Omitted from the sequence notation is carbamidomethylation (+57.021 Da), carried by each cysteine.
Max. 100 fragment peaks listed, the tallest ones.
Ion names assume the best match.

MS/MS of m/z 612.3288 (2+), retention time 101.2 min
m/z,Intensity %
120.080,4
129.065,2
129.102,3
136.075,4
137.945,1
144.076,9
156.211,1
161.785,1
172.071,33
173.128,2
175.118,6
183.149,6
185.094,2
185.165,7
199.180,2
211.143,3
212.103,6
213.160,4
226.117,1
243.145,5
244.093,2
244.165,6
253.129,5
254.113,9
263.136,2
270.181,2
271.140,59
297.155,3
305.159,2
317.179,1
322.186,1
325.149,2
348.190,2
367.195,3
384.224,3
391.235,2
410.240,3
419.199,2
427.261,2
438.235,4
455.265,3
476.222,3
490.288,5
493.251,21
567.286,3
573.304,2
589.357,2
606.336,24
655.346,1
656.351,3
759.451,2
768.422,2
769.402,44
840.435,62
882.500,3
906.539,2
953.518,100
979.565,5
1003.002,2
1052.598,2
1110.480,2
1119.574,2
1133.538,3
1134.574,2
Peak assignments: 175.118 y1 +R, 322.186 y2 +F, 493.251 y4 +GN, 606.336 y5 +I, 769.402 y6 +Y, 840.435 y7 +A, 953.518 y8 +L, 1052.598 y9 +V, 172.071 b2 +NG, 271.140 b3 +V, 384.224 b4 +L, 455.265 b5 +A, 305.159 y2-17, 419.199 y3-17, 476.222 y4-17, 253.129 b3-18, 254.113 b3-17, 367.195 b4-17, 438.235 b5-17, 144.076 a2, 243.145 a3, 185.165 internal VL-28, 213.160 internal VL, 270.181 internal GVL, 348.190 internal LAY, 120.080 Imm-F, 136.075 Imm-Y
Putative peptide: NGVLAYIGNFR
Confidence: 99%
Elemental formula: C56H86N16O15 | Calculated monoisotopic mass: 1222.6459 Da | Precursor mass error: -2.3 ppm | Explained intensity: 82% | Source protein: TLC domain-containing protein 4 (TLCD4, Q96MV1) | Precursor neutral mass: 1222.643 Da | Residues the ladder does not order: N1-G2, G8-N9

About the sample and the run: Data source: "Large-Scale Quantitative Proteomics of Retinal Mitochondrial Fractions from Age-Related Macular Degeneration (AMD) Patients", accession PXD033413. The sample was taken from Homo sapiens. Sample details: material: retinal pigment epithelium, organelle-enriched fraction; clinical group: early AMD (Minnesota Grading System stage 2). Protein cleavage by trypsin. Mass spectrometer used: Orbitrap Fusion Lumos.